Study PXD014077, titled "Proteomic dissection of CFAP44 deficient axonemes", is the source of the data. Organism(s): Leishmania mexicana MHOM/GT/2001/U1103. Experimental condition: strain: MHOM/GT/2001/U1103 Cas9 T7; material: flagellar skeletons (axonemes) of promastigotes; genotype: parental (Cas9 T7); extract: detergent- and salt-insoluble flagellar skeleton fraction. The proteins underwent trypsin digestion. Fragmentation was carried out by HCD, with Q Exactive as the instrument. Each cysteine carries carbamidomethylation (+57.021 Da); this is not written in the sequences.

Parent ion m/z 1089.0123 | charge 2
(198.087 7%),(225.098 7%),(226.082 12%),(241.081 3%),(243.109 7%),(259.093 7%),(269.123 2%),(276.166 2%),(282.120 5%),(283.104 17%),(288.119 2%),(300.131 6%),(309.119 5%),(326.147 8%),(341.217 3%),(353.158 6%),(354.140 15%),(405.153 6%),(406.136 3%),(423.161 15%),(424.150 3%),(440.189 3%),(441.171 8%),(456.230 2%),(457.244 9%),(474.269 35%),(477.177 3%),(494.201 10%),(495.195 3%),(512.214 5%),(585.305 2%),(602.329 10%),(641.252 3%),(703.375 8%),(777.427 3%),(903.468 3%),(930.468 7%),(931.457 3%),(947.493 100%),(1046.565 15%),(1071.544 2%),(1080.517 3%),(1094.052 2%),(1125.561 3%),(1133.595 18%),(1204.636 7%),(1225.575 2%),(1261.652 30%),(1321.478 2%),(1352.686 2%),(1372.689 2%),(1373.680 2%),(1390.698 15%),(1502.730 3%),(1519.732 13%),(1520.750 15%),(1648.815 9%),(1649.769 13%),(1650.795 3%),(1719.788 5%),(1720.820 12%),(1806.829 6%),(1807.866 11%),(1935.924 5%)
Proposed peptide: QNGASAEEEGASVPFTQPTTR, probability 0.99
Precursor error: +3.1 ppm; Protein match: Uncharacterized protein (LMXM_08_0960, E9AMH0); Location: 339-359; Organism: Leishmania mexicana; Observed mass: 2176.010 Da
Interpreted peaks:
* 225.10 = b2-H2O
* 226.08 = b2-NH3
* 241.08 = int. EE-H2O
* 243.11 = b2
* 259.09 = int. EE
* 276.17 = y2
* 282.12 = b3-H2O
* 283.10 = b3-NH3
* 288.12 = int. SAE
* 300.13 = b3
* 353.16 = b4-H2O
* 354.14 = b4-NH3
* 440.19 = b5-H2O
* 441.17 = b5-NH3
* 457.24 = y4-NH3
* 474.27 = y4
* 512.21 = b6-NH3
* 585.31 = y5-NH3
* 602.33 = y5
* 641.25 = b7-NH3
* 703.38 = y6
* 930.47 = y8-NH3
* 947.49 = y8
* 1046.57 = y9
* 1133.60 = y10
* 1204.64 = y11
* 1261.65 = y12
* 1372.69 = y13-H2O
* 1373.68 = y13-NH3
* 1390.70 = y13
* 1502.73 = y14-NH3
* 1519.73 = y14